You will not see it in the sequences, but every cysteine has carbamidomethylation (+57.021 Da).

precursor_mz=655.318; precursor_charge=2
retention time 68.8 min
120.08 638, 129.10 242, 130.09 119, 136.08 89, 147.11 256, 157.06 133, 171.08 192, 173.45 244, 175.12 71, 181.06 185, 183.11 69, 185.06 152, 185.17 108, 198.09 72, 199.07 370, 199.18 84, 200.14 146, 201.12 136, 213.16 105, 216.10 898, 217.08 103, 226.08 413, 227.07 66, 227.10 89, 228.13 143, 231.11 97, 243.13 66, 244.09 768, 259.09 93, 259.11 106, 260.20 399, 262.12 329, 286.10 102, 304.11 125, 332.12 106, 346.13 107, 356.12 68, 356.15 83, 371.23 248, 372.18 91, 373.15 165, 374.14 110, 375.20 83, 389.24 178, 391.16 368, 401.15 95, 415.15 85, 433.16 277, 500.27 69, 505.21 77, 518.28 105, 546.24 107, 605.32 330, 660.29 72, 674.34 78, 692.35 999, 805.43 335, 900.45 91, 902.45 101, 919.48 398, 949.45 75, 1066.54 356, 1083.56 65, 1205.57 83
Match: NEFNISSEELK
Match confidence: 99%
Could also be: none found
Mods: none
Monoisotopic mass: 1308.6198 Da
Bonds covered: 9 of 10
Protein: UDP-N-acetylmuramate--L-alanine ligase (murC, Q8RDQ2)
Order not fixed by the main ion series: N1-E2
Marked peaks:
- Imm-F, 120.08
- y1-18, 129.10
- y1-17, 130.09
- y1, 147.11
- internal IS-18, 183.11
- internal SE-18, 199.07
- internal NI-28, 200.14
- internal IS, 201.12
- a2, 216.10
- internal SE, 217.08
- b2-18, 226.08
- b2-17, 227.07
- internal NI, 228.13
- internal EL, 243.13
- b2, 244.09
- internal EE, 259.09
- y2, 260.20
- internal FN, 262.12
- internal SSE-18, 286.10
- internal SSE, 304.11
- internal SEE, 346.13
- y3-18, 371.23
- internal EEL, 372.18
- b3-18, 373.15
- b3-17, 374.14
- internal FNI, 375.20
- y3, 389.24
- b3, 391.16
- internal SSEE, 433.16
- y4-18, 500.27
- b4, 505.21
- y4, 518.28
- y5, 605.32
- y6-18, 674.34
- y6, 692.35
- y7, 805.43
- y8-17, 902.45
- y8, 919.48
- y9, 1066.54

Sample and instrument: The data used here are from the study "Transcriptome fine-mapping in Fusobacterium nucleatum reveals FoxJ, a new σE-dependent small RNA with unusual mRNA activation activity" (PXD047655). The biological source of the sample is Fusobacterium nucleatum subsp. nucleatum ATCC 23726. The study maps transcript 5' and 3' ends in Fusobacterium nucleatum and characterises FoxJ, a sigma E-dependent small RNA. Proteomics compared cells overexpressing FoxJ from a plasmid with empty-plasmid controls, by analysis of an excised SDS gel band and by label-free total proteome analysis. Conditions of this sample: strain: ATCC 23726; material: cells; genome: NZ_CP028109.1. enzyme=trypsin. Fragmentation by HCD; spectra measured on Orbitrap Fusion.